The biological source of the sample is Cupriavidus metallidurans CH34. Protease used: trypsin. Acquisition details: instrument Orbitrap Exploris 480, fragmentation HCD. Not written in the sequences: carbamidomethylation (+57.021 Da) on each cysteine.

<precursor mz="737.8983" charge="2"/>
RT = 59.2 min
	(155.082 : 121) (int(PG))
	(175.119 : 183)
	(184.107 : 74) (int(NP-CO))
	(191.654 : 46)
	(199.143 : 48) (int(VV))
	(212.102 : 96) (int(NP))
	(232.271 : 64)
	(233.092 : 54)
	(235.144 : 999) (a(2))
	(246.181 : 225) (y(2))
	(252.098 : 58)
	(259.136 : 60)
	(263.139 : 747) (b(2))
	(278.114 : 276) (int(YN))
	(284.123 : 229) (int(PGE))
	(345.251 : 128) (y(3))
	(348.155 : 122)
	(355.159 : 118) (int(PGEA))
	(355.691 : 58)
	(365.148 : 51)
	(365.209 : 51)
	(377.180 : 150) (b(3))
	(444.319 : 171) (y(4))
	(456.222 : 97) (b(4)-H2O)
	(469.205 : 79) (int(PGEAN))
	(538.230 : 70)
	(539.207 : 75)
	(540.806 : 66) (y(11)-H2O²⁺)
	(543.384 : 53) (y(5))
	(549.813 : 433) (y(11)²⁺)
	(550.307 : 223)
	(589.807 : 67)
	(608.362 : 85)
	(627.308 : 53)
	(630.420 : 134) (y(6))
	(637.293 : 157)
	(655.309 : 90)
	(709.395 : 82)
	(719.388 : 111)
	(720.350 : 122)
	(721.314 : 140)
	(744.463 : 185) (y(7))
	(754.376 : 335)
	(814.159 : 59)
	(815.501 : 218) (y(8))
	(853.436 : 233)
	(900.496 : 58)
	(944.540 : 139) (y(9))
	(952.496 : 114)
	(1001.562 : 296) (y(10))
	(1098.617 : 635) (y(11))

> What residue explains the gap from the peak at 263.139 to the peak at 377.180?
Spacing 114.041 -> asparagine (N), residue mass 114.043.

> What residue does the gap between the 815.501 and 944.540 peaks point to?
The observed gap, 129.039, agrees with the residue mass of glutamate (E), 129.043.

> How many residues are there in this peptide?
The peptide has 14 residues.

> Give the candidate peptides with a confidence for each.
* VYNPGEANSVVVVK	almost certain

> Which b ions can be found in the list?
b2 and b3.

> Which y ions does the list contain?
y2, y3, y4, y5, y6, y7, y8, y9, y10 and y11.

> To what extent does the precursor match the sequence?
The mass error is -0.5 ppm, as the calculated m/z is 737.8986.

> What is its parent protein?
ABC transporter, periplasmic substrate-binding protein (Rmet_1211, Q1LP29), residues 166 to 179.